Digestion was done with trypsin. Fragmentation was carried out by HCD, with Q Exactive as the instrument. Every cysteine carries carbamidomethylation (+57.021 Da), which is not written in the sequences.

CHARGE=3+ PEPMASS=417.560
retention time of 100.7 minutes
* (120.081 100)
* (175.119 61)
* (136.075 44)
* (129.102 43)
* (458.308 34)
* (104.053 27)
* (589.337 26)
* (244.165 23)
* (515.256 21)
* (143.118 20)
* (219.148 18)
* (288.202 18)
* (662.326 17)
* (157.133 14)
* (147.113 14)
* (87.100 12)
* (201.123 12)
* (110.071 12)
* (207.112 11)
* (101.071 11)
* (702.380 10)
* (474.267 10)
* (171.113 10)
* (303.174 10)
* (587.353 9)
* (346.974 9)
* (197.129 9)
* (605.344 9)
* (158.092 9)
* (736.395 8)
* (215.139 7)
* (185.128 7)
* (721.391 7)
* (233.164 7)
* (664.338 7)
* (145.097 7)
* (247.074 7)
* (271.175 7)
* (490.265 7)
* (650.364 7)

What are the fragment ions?
101.071 = immonium Q; 104.053 = immonium M; 120.081 = immonium F; 143.118 = internal GL-CO; 158.092 = y1-NH3; 171.113 = internal GL; 175.119 = y1; 271.175 = y2-NH3; 288.202 = y2; 458.308 = y4; 515.256 = b4; 662.326 = b5

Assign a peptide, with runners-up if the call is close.
TRQEFMGLIR
Estimated confidence: confident, 99%

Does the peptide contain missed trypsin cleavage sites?
1; cleavage was missed after R2.